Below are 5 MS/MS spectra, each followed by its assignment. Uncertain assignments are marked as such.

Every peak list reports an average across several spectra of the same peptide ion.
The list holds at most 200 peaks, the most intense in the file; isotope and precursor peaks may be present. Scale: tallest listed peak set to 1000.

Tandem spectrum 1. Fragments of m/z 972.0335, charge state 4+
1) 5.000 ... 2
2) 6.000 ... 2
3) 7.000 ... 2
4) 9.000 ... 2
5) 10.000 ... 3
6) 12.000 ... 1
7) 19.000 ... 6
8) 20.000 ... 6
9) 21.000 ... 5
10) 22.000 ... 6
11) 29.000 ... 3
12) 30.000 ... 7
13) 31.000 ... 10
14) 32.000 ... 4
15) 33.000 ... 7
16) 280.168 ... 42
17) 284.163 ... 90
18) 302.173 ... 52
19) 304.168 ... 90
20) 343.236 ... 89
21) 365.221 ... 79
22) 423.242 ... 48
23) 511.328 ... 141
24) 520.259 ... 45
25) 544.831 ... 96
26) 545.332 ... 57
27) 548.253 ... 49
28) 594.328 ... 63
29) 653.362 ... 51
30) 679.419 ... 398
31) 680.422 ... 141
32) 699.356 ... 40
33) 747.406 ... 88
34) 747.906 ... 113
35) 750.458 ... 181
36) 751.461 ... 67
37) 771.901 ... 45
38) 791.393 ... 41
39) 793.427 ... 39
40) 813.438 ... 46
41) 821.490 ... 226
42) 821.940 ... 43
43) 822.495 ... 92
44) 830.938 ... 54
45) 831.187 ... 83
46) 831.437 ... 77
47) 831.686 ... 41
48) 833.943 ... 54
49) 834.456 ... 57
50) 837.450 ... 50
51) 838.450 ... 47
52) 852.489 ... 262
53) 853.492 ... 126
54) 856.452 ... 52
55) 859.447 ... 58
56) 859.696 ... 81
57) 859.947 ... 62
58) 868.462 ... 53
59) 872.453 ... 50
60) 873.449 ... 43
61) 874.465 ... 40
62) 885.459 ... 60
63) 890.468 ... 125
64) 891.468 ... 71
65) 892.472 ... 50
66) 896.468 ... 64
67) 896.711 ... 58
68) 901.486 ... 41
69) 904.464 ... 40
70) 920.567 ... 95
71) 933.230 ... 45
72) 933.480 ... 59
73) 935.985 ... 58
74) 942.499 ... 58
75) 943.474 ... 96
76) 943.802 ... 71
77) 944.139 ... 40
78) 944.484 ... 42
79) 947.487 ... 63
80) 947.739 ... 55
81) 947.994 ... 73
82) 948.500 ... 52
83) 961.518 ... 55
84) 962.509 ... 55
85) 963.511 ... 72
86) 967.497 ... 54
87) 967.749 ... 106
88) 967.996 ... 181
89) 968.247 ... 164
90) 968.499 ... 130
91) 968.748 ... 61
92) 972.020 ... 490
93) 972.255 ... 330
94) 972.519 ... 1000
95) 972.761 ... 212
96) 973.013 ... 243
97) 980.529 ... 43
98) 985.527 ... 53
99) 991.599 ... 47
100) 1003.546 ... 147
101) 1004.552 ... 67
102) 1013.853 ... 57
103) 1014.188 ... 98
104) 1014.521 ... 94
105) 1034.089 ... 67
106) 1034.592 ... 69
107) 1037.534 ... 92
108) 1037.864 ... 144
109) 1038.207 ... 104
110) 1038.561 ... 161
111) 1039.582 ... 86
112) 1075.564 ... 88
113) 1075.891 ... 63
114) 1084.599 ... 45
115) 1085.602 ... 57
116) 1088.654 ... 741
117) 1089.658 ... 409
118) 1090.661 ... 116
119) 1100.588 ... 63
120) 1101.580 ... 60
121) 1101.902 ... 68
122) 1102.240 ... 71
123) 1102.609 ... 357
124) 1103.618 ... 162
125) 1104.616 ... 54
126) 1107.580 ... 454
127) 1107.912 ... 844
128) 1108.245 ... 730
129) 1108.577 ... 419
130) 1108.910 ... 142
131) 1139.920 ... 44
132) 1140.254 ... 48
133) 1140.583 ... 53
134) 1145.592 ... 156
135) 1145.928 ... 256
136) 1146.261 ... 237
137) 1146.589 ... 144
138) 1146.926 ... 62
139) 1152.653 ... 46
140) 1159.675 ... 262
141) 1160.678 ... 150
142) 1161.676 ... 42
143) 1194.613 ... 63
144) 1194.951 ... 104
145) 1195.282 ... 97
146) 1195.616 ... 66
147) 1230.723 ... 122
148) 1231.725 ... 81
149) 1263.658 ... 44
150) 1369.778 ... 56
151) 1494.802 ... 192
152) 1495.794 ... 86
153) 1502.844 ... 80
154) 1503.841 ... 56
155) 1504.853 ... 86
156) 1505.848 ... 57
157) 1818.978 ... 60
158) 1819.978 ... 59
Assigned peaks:
343.24 y3 +PVK
511.33 y5 +PA
679.42 y7 +PA
750.46 y8 +A
821.49 y9 +A
920.57 y10 +V
991.60 y11 +A
1088.65 y12 +P
544.83 y12^2+
1230.72 y14 +AA
1502.84 y17 +GNT
1034.09 y23^2+
791.39 b8
890.47 b9 +V
1003.55 b10 +L
1102.61 b11 +V
1369.78 b14 +GPL
830.94 b17^2+ +FGS
874.47 b18^2+ +S
1818.98 b19 +A
872.45 b9-H2O
1084.60 b11-H2O
1085.60 b11-NH3
821.94 b17-H2O^2+
365.22 internal-PAPV
545.33 y12^2+ 13C
680.42 y7 13C
751.46 y8 13C
822.50 y9 13C
831.44 b17^2+ 13C
873.45 b9-H2O 13C
891.47 b9 13C
892.47 b9 13C2
1004.55 b10 13C
1034.59 y23^2+ 13C
1089.66 y12 13C
1090.66 y12 13C2
1103.62 b11 13C
1104.62 b11 13C2
1231.73 y14 13C
1503.84 y17 13C
1504.85 y17 13C2
1505.85 y17 13C3
1819.98 b19 13C
Putative IDs:
1. VKTNSSSSVLVGPLFGSSAPAPVTVGNTAAPAVAAPAPAPVK (prob. 99%)

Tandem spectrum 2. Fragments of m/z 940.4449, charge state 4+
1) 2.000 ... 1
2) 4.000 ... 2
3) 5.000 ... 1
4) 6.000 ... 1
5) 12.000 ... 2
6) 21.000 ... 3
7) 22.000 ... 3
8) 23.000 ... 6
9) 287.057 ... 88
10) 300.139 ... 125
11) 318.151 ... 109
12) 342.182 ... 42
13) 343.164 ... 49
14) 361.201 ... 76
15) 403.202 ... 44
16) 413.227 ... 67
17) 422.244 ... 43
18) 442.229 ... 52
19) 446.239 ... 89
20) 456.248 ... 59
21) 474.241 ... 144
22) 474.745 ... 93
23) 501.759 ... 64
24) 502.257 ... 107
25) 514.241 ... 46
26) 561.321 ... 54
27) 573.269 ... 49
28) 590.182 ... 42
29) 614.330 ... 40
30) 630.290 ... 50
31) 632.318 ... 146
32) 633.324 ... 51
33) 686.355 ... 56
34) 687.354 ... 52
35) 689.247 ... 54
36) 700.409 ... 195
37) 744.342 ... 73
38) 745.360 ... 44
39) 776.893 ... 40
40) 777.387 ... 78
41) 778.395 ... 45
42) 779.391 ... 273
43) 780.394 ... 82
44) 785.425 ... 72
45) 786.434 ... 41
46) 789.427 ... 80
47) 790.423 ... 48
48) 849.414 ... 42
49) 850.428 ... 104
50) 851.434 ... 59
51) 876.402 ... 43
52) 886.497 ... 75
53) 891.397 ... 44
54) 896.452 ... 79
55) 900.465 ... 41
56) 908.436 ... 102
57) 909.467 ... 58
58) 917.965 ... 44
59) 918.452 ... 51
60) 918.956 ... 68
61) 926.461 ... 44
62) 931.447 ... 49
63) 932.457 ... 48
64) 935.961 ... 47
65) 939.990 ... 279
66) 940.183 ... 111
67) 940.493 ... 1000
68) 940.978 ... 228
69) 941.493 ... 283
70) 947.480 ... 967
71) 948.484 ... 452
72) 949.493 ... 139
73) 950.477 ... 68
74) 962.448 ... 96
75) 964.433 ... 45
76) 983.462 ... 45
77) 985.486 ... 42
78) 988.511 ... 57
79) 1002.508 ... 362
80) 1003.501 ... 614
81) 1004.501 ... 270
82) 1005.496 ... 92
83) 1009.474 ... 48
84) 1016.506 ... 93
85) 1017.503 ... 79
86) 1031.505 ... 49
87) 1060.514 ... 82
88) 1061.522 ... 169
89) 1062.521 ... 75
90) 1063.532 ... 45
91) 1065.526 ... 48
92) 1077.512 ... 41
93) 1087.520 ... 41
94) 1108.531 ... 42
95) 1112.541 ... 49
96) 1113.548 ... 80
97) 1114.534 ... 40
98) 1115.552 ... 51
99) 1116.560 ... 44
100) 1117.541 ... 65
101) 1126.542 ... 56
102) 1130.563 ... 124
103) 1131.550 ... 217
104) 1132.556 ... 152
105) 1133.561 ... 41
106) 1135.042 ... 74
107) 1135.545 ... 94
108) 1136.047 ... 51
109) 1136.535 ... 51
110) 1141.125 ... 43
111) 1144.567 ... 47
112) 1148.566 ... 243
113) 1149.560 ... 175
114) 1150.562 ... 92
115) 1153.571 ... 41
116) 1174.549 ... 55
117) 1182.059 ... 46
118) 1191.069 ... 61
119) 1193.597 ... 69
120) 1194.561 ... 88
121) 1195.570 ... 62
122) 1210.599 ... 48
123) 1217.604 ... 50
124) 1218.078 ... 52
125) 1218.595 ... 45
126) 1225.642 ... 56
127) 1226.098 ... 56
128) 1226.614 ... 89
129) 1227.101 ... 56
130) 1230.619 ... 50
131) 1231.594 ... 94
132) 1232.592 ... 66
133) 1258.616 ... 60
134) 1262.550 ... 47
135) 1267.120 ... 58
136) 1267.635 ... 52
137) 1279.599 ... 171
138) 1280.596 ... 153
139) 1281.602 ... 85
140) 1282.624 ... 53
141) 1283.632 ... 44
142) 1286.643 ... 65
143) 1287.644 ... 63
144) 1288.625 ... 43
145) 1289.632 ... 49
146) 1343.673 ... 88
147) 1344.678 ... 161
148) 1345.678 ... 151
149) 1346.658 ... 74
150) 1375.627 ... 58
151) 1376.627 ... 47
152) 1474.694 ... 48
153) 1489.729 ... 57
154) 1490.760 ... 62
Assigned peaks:
446.24 y4
632.32 y5 +W
779.39 y6 +F
850.43 y7 +A
947.48 y8 +P
474.24 y8^2+
1061.52 y9 +N
1148.57 y10 +S
1279.60 y11 +M
1489.73 y13 +PL
745.36 y13^2+
1060.51 y19^2+
1117.54 y20^2+ +N
1191.07 y21^2+ +F
318.15 b3 +VMS
1031.51 b10
1194.56 b11 +Y
1130.56 y10-H2O
1131.55 y10-NH3
1262.55 y11-NH3
1375.63 y12-NH3
1108.53 y20-H2O^2+
1182.06 y21-H2O^2+
1217.60 y22-H2O^2+
1218.08 y22-NH3^2+
300.14 b3-H2O
413.23 b4-H2O
1289.63 b12-H2O
1126.54 b21-H2O^2+
1231.59 b23-H2O^2+
1003.50 a10
935.96 precursor-H2O^4+
342.18 internal-PLM
403.20 internal-MSIA
502.26 internal-PAFW
474.75 y8^2+ 13C
633.32 y5 13C
780.39 y6 13C
851.43 y7 13C
948.48 y8 13C
949.49 y8 13C2
1004.50 a10 13C
1005.50 a10 13C2
1062.52 y9 13C
1063.53 y9 13C2
1132.56 y10-NH3 13C
1133.56 y10-NH3 13C2
1149.56 y10 13C
1150.56 y10 13C2
1195.57 b11 13C
1218.60 y22-NH3^2+ 13C
1280.60 y11 13C
1281.60 y11 13C2
1282.62 y11 13C3
1376.63 y12-NH3 13C
Putative IDs:
1. VMSIASAEQNYLAFNTGNKDN(+0.98)PLMSNPAFWEAAR (prob. 35%)
2. VMSIASAEQNYLAFNTGN(+0.98)KDNPLMSNPAFWEAAR (prob. 35%)
3. VMSIASAEQNYLAFN(+0.98)TGNKDNPLMSNPAFWEAAR (prob. 20%)
These differ only in where the modification sits.

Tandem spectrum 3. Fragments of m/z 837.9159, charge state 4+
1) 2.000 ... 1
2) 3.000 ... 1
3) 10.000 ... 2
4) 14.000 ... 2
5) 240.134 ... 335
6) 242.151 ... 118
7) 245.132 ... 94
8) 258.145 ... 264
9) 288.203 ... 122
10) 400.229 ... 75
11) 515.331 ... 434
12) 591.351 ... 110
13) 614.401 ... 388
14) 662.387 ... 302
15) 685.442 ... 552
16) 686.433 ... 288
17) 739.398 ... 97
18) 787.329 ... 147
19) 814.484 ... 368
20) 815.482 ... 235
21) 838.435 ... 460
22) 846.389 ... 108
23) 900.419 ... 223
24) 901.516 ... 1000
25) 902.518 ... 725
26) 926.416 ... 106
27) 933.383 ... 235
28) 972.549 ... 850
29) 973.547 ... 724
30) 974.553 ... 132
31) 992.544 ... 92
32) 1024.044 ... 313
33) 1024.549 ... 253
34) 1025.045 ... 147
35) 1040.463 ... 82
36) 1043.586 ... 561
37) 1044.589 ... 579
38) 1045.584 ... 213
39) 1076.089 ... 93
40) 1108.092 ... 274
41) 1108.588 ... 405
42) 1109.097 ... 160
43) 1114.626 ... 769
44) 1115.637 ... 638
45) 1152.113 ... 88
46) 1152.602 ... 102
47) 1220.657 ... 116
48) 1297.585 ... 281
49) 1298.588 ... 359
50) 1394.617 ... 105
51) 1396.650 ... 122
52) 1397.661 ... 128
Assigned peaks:
591.35 y5
662.39 y6 +A
400.23 y7^2+ +H
1024.04 y18^2+
1108.09 y20^2+ +PA
258.15 b3 +VTG
1076.09 y20-CH4SO^2+
240.13 b3-H2O
1024.55 y18^2+ 13C
1025.05 y18^2+ 13C2
1108.59 y20^2+ 13C
1109.10 y20^2+ 13C2
Putative IDs:
1. VTGETN(+0.98)TDDLSPAPDAWSRPDIPLHALAM(+15.99)LK (prob. 60%)

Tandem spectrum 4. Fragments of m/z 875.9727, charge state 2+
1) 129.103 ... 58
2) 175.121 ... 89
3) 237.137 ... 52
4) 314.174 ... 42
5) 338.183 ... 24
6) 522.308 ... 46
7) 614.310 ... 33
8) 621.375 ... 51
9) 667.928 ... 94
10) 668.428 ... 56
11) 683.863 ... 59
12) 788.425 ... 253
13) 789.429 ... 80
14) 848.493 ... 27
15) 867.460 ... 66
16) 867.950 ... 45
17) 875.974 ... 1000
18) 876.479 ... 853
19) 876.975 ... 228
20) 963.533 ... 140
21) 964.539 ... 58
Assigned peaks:
175.12 y1 +R
788.43 y6
237.14 b2 +VH
338.18 b3 +T
522.31 b5 +AI
621.38 b6 +V
963.53 b9 +VQD
867.46 precursor-NH3^2+
875.97 precursor^2+
614.31 internal-PTMQR
789.43 y6 13C
867.95 precursor-NH3^2+ 13C
876.48 precursor^2+ 13C
876.98 precursor^2+ 13C2
964.54 b9 13C
Putative IDs:
1. VHTAIVVQDPTMQRR (prob. 99%)

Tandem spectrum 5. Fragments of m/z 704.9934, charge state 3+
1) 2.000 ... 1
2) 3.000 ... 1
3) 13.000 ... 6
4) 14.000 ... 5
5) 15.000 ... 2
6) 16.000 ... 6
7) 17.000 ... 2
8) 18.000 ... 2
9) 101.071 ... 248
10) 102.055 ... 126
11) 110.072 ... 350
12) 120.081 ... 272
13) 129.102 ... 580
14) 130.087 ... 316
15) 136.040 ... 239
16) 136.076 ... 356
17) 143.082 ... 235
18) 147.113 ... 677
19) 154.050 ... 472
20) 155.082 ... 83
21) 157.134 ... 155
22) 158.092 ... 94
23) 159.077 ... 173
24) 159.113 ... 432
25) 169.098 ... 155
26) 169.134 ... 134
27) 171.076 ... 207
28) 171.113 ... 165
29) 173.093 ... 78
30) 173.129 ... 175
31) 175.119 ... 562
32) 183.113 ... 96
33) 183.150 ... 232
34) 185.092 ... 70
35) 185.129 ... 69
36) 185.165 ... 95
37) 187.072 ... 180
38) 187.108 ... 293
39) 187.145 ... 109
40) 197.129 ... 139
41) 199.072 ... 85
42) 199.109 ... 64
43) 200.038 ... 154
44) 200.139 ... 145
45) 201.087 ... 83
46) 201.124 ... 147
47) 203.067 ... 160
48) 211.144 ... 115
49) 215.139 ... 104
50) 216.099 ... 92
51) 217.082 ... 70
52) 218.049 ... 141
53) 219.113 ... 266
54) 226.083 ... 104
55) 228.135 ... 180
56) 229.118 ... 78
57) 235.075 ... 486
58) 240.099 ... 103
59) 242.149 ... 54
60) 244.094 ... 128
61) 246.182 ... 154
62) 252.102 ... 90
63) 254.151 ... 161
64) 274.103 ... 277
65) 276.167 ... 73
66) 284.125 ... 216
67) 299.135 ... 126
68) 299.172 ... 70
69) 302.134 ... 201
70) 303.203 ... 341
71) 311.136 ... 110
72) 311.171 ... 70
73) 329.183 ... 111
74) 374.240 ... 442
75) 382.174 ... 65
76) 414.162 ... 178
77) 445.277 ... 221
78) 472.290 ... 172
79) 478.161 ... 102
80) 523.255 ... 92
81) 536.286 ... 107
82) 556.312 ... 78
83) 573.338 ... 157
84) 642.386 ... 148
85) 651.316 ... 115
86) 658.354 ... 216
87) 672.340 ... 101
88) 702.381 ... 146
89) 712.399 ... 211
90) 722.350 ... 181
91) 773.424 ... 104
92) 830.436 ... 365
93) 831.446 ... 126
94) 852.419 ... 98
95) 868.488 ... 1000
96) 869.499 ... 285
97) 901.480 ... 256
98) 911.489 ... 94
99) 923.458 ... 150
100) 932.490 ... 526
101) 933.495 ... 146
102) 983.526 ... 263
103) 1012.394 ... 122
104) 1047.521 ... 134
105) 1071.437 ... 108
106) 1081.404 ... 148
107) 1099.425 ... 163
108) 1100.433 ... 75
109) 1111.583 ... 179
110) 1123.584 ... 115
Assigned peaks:
147.11 y1 +K
246.18 y2 +V
303.20 y3 +G
374.24 y4 +A
445.28 y5 +A
573.34 y6 +Q
702.38 y7 +E
773.42 y8 +A
830.44 y9 +G
901.48 y10 +A
187.11 b2 +VS
302.13 b3 +D
1012.39 b10
1099.43 b11 +S
129.10 y1-H2O
130.09 y1-NH3
556.31 y6-NH3
169.10 b2-H2O
284.13 b3-H2O
1081.40 b11-H2O
159.11 a2
1071.44 a11
228.14 internal-AGV
242.15 internal-LAG
274.10 internal-SDA
299.17 internal-AAGV
329.18 internal-SLAG
101.07 Q immonium
102.06 E immonium
831.45 y9 13C
1100.43 b11 13C
Putative IDs:
1. VSDAASNDTESLAGAEQAAGVK and a sodium ion in place of a proton (+21.982 Da), position not fixed by the fragments (prob. 99%)

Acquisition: Organism(s): Escherichia coli. Fragmentation used: HCD.